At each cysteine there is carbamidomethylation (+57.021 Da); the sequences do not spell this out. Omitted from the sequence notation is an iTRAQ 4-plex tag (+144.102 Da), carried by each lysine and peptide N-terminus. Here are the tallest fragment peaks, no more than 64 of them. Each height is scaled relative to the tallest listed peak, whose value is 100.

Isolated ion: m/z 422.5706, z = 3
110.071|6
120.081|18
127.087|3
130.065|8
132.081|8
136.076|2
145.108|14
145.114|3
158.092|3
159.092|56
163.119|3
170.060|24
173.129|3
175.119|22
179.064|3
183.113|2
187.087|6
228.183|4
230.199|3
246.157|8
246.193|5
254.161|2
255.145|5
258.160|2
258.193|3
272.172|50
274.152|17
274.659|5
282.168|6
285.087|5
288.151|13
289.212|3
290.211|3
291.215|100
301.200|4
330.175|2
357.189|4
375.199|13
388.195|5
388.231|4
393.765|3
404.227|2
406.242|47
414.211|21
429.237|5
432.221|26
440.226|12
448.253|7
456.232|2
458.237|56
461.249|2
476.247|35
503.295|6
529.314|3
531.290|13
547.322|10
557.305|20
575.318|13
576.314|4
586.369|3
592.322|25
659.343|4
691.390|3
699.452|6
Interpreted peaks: {"145.108": "cleaved tag", "159.092": "imm(W)", "246.157": "a1", "274.152": "b1", "288.151": "y3-NH3^2", "291.215": "y1", "357.189": "b2-H2O", "375.199": "b2", "388.231": "y2-H2O", "406.242": "y2", "448.253": "a3", "458.237": "b3-H2O", "476.247": "b3", "547.322": "a4", "557.305": "b4-H2O", "575.318": "b4", "592.322": "y3", "691.390": "y4"}
Sequence: ETTVVWDK - 0.99
PTMs: only the fixed ones
Elemental formula: C52[13C]6H92N12[15N]2O17
Theoretical neutral mass: 1264.6907 Da
Share of listed intensity explained: 57%
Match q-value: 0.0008
Observed mass: 1264.690 Da

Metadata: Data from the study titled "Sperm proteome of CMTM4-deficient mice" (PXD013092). The sample analysed here came from Mus musculus. Recorded for this sample: material: sperm; itraq mix: Cmtm4 knockout and wild type. The enzyme used for digestion was trypsin. Which instrument? Q Exactive.